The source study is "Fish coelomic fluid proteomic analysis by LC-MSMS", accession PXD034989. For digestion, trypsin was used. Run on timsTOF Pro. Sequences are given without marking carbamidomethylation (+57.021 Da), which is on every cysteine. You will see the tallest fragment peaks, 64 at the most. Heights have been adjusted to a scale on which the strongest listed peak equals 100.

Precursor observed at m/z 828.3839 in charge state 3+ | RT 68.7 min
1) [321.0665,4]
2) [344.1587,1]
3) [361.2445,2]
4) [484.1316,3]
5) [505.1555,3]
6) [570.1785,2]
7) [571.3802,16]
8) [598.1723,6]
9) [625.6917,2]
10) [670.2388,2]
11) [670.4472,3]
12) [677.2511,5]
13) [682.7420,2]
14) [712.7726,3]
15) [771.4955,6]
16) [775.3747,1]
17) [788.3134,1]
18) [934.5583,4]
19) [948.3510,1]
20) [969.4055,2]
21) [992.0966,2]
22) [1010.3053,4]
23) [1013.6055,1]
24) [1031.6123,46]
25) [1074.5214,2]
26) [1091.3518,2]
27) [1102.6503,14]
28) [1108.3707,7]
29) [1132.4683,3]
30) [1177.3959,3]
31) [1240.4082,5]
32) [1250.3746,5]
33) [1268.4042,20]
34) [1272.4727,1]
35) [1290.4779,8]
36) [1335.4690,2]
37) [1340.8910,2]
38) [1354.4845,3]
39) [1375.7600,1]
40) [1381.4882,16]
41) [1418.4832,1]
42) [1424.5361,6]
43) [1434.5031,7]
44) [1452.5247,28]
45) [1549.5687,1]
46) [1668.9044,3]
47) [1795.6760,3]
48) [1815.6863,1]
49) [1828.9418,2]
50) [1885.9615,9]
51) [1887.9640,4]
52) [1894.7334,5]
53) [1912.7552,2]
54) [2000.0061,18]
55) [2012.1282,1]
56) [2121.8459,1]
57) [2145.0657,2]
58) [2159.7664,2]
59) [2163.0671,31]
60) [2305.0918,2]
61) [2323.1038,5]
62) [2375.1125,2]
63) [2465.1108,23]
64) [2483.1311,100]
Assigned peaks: y3 = 361.2445, y5 = 571.3802, y6 = 670.4472, y7 = 771.4955, y8 = 934.5583, y9 = 1031.6123, y10 = 1102.6503, y12 = 1375.7600, y15 = 1668.9044, y16 = 1828.9418, y17 = 1885.9615, y18 = 2000.0061, y19 = 2163.0671, y20 = 2323.1038, b2 = 321.0665, b3 = 484.1316, b4 = 598.1723, b8++ = 505.1555, b9 = 1108.3707, b10 = 1268.4042, b11 = 1381.4882, b12 = 1452.5247, b13 = 1549.5687, b16 = 1912.7552, y9-H2O = 1013.6055, y19-H2O = 2145.0657, y20-H2O = 2305.0918, b9-NH3 = 1091.3518, b12-H2O = 1434.5031, b15-H2O = 1795.6760, b16-H2O = 1894.7334, a4 = 570.1785, a10 = 1240.4082, a12 = 1424.5361, precursor = 2483.1311
Proposed peptides:
  CCYNGCGHVCIAPYTVPILTK - 99%
PTMs: only the fixed ones; Theoretical neutral mass: 2482.1266 Da; Bond coverage: 16 of 20; Precursor neutral mass: 2482.130 Da; Order not fixed by the main ion series: G7-H8, P17-I18, L19-K21